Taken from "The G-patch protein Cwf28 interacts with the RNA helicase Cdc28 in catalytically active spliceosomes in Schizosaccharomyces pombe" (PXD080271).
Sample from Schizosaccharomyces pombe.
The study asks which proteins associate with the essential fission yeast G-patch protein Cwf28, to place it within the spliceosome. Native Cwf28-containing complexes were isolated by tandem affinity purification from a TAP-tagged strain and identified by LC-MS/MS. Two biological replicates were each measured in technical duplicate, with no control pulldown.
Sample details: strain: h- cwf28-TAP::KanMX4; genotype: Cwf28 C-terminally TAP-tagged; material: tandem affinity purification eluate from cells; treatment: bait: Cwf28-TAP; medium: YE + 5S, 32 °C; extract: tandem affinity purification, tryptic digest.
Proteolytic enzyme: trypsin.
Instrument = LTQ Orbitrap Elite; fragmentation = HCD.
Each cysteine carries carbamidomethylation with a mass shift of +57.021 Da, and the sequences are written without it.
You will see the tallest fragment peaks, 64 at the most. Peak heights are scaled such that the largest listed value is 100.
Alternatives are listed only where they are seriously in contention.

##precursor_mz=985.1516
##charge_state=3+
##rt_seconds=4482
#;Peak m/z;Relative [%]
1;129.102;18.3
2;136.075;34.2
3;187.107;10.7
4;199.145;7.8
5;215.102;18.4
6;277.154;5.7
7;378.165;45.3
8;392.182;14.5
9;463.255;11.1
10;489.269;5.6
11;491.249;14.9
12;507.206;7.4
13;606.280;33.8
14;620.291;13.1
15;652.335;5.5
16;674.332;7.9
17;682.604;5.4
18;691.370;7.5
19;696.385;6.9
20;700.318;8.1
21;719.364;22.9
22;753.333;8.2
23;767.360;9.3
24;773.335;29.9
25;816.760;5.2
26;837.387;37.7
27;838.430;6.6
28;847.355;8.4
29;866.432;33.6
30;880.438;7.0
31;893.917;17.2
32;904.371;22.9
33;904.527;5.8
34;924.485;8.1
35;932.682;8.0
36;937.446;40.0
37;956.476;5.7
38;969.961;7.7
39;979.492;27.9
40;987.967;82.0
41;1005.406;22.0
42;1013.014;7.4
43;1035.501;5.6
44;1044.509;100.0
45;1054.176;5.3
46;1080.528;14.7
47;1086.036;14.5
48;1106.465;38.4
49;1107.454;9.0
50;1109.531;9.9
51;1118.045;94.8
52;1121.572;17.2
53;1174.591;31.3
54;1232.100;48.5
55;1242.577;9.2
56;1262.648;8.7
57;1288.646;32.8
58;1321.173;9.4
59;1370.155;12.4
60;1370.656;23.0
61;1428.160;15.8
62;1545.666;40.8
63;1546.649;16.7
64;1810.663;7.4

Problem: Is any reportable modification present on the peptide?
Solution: Yes. Reportable: oxidation on M20.

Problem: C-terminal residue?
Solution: Residue: lysine (K).

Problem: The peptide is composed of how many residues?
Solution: It contains 26 residues.

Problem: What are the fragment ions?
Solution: 700.318 (y6), 847.355 (y7 +M[Oxidation]), 904.371 (y8 +G), 1005.406 (y9 +T), 1106.465 (y10 +T), 1545.666 (y14), 773.335 (y14 2+), 837.387 (y15 2+ +K), 893.917 (y16 2+ +L), 937.446 (y17 2+ +S), 987.967 (y18 2+ +T), 1044.509 (y19 2+ +L), 1118.045 (y20 2+ +F), 1174.591 (y21 2+ +L), 1232.100 (y22 2+ +D), 1288.646 (y23 2+ +L), 1370.155 (y24 2+ +Y), 215.102 (b2 +VD), 378.165 (b3 +Y), 491.249 (b4 +L), 606.280 (b5 +D), 719.364 (b6 +L), 866.432 (b7 +F), 924.485 (b16 2+), 129.102 (y1-H2O), 1035.501 (y19-H2O 2+), 1109.531 (y20-NH3 2+), 1262.648 (b11-H2O), 696.385 (b12-NH3 2+), 187.107 (a2), 463.255 (a4), 691.370 (a6), 838.430 (a7), 979.492 (prec-NH3 3+), 277.154 (int. YL), 392.182 (int. DYL), 489.269 (int. LDLF), 507.206 (int. DYLD), 136.075 (imm(Y)), 1370.656 (y24 2+ isotope)

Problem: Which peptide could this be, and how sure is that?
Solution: VDYLDLFLTSLKPENVTTGM[Oxidation]YSDTSK
Confidence: near certain

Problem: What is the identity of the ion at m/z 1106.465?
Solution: The ion observed at m/z 1106.465 is y10. It represents the last 10 residues (TTGMYSDTSK), charge 1+.

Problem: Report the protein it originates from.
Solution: Elongator complex protein 1 (elp1, O59704), residues 727 to 752.